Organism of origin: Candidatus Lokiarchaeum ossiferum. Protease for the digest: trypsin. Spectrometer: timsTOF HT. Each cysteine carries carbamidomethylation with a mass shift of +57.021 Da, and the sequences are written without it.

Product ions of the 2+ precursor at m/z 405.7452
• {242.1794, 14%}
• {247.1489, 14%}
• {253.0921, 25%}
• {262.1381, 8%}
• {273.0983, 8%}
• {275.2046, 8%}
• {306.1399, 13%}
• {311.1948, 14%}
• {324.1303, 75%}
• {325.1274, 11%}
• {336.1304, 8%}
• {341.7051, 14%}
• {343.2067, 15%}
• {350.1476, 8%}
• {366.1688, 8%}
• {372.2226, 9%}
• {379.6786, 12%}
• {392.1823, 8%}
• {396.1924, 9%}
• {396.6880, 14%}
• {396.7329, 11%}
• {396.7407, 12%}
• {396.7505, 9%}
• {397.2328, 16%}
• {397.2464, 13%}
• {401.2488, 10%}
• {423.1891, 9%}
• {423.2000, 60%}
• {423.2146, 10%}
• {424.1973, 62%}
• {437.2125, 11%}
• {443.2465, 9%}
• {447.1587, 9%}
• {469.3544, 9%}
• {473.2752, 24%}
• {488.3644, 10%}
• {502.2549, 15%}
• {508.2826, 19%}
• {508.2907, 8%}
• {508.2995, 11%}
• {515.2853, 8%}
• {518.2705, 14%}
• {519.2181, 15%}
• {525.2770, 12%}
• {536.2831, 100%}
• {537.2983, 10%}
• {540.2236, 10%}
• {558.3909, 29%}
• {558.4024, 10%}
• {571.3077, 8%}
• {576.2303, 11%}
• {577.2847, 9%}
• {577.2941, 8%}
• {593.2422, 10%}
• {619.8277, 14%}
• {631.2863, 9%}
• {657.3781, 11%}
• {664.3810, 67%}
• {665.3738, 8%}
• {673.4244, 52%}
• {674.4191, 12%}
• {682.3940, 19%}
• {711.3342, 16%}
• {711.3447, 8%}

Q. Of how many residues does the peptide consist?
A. The peptide has 7 residues.

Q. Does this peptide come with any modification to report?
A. No.

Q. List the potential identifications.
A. HDAVLKK (0.98)

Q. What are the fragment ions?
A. b5 = 536.28; b3 = 324.13; b6 = 664.38; b4 = 423.20; y6 = 673.42; b2 = 253.09; prec-NH3^2+ = 397.23; b5-H2O = 518.27; prec-H2O^2+ = 396.74; y5 = 558.40; y2 = 275.20; a5 = 508.29

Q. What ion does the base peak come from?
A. Ion: b5. m/z: 536.2831. Corresponds to the first 5 residues (HDAVL), charge 1+.